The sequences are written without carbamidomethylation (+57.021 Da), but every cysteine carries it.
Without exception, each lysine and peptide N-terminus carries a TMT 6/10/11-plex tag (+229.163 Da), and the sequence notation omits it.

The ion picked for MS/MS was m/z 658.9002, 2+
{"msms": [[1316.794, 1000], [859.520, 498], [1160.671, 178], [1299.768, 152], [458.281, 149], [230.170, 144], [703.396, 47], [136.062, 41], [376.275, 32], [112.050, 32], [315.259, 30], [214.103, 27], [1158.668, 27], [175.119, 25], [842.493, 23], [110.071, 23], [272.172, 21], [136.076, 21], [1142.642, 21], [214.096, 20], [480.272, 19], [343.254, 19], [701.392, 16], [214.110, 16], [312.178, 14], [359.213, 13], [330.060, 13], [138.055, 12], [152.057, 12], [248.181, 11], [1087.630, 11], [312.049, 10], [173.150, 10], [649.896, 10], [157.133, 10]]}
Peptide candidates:
1) IDPTREK - 0.60
Fragment matches: 376.275 is y1; 859.520 is y5; 343.254 is b1; 458.281 is b2; 842.493 is y5-NH3; 315.259 is a1; 649.896 is prec-H2O++; 1316.794 is prec; 230.170 is cleaved tag

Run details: The sample was obtained from Homo sapiens. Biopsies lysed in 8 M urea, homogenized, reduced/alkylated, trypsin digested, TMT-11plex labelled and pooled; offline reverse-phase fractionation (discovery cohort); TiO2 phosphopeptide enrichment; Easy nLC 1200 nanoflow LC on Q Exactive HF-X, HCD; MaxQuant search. Conditions of this sample: material: esophageal biopsy; multiplexed: Barrett's esophagus, paired adjacent normal and non-Barrett's control biopsies. Proteins were cut into peptides with trypsin. Instrument for these spectra: Q Exactive HF-X. Fragment peaks have been charge-reduced to 1+ wherever their charge could be determined.